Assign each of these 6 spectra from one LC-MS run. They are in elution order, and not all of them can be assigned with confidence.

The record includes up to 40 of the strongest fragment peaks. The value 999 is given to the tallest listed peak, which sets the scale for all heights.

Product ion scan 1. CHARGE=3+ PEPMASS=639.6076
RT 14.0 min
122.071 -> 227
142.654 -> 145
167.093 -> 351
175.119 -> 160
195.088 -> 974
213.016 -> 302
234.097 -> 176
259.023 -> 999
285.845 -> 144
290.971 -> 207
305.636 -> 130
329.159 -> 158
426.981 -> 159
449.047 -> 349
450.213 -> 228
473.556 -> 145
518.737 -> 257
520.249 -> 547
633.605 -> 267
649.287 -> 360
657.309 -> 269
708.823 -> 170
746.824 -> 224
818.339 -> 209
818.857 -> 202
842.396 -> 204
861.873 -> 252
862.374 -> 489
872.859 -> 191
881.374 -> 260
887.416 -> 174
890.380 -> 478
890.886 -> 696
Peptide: HGSGSGHSSSH(cam)GQHGSGSGR, 40% or another sequence or form, 60%
Peak identities: 167.09 is a2 | 175.12 is y1 | 195.09 is b2 | 329.16 is y7(2+) | 518.74 is y10(2+) | 520.25 is y6 | 633.61 is prec-H2O(3+) | 649.29 is y13(2+) | 657.31 is y7 | 708.82 is y14-H2O(2+) | 842.40 is y9 | 861.87 is y18(2+) | 862.37 is y18(2+) M+1 | 881.37 is y19-H2O(2+) | 890.38 is y19(2+) | 890.89 is y19(2+) M+1

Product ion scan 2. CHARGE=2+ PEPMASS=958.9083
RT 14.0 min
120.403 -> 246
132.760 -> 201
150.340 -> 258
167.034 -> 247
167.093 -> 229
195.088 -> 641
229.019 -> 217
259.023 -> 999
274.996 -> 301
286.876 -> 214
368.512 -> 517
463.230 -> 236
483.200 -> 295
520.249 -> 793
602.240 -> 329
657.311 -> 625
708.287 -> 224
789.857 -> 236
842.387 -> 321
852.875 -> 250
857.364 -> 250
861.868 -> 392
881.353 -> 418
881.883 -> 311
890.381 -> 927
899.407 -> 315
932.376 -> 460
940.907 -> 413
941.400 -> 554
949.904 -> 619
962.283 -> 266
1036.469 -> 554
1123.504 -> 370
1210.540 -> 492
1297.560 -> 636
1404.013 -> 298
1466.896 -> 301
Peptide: HGSGSGHSSSH(cam)GQHGSGSGR, 65% or another sequence or form, 35%
Peak identities: 167.09 is a2 | 195.09 is b2 | 463.23 is y5 | 483.20 is b6 | 520.25 is y6 | 602.24 is b7-H2O | 657.31 is y7 | 789.86 is y16(2+) | 842.39 is y9 | 852.88 is y18-H2O(2+) | 861.87 is y18(2+) | 881.35 is b10 | 881.88 is y19-NH3(2+) | 890.38 is y19(2+) | 949.90 is prec-H2O(2+) | 1036.47 is y10 | 1123.50 is y11 | 1210.54 is y12 | 1297.56 is y13

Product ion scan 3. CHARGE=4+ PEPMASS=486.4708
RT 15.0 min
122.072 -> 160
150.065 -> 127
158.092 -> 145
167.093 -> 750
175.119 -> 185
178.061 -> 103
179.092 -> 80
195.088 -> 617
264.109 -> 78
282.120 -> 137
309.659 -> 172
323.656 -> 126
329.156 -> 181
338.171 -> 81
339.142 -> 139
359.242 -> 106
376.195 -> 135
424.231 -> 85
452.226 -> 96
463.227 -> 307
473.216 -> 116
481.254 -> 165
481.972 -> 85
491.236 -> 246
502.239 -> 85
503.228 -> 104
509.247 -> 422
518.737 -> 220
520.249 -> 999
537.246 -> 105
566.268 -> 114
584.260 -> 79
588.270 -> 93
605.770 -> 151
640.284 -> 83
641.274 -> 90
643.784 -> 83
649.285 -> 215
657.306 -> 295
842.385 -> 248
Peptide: no confident match

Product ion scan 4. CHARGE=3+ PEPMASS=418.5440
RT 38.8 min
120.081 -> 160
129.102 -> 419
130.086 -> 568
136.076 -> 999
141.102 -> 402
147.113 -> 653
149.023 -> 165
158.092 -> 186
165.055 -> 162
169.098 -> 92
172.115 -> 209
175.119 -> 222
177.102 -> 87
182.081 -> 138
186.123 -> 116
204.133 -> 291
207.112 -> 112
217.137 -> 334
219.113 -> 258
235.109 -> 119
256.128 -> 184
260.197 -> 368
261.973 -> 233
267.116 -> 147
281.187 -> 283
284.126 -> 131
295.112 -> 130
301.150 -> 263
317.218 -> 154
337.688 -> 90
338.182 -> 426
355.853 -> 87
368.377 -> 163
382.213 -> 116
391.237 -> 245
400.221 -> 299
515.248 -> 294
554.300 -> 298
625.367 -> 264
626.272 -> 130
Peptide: K(cam)DVDNAYMIK, 70% or another sequence or form, 30%
Peak identities: 129.10 is y1-H2O | 130.09 is y1-NH3 | 136.08 is Imm-Y | 147.11 is y1 | 207.11 is AY-CO internal | 235.11 is AY internal | 260.20 is y2 | 267.12 is YM-CO internal | 284.13 is b2-NH3 | 295.11 is YM internal | 301.15 is b2 | 391.24 is y3 | 400.22 is b3 | 515.25 is b4 | 554.30 is y4

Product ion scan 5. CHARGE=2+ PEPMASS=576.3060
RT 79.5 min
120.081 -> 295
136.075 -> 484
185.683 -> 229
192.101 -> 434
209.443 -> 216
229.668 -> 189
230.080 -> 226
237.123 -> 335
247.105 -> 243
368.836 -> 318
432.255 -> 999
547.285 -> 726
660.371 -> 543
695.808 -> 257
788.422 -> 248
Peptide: YTVQIN(deam)SIGR, 90%
Theoretical neutral mass: 1150.5982 Da
Peak identities: 136.08 is Imm-Y | 237.12 is a2 | 247.11 is b2-H2O | 432.26 is y4 | 547.29 is y5 | 660.37 is y6 | 788.42 is y7

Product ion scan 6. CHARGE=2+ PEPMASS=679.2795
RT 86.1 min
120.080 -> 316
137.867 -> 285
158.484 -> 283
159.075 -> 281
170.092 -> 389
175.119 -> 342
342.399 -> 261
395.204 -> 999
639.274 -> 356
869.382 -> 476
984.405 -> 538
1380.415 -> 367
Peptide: unassigned

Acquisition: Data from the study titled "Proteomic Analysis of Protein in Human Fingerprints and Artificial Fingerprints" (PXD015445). Taxonomy: Homo sapiens. The study develops artificial fingerprints made of a commercial sebaceous/eccrine mixture, extracted DNA and epidermal skin material from volunteers. It compares their protein content with human latent fingerprints deposited on glass and chrome metal surfaces using LC-MS/MS proteomics. Fingerprints collected from glass or metal in RapiGest; sonication, boiling, DTT reduction, iodoacetamide alkylation, trypsin digestion; nanoLC C18 on Q Exactive Plus, positive nanospray, data-dependent top-15 MS/MS. Digestion of the proteins employed trypsin. Fragmentation was done with HCD.